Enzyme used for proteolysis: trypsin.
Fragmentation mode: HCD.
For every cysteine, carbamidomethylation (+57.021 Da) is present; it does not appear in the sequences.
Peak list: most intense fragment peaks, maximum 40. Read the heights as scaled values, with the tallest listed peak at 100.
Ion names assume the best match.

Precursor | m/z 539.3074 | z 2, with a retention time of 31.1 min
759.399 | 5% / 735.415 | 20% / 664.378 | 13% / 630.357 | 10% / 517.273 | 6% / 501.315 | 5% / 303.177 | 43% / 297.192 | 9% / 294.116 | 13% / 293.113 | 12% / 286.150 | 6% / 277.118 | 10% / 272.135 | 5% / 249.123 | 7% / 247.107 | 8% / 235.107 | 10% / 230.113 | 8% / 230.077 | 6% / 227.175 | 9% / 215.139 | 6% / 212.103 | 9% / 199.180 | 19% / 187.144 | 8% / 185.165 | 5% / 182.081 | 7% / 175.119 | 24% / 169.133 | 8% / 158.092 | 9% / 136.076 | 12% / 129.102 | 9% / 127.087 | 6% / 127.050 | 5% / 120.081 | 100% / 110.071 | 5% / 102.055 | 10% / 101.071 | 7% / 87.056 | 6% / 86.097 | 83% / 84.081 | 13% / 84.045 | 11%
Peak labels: y1+ +R at 175.119, y4+ +LVN at 501.315, y5+ +Y at 664.378, y6+ +A at 735.415, b3+ +AGT at 230.113, y1-NH3+ at 158.092, y2-NH3+ at 272.135, b3-H2O+ at 212.103, a2+ at 101.071, L/I immonium at 86.097, N immonium at 87.056, Y immonium at 136.076
Candidates:
1) AGTIAYLVNR	high
Modified residues: none
Cleavages seen: 5 of 9
Observed mass: 1076.600 Da
Order not fixed by the main ion series: A1-T3, L7-N9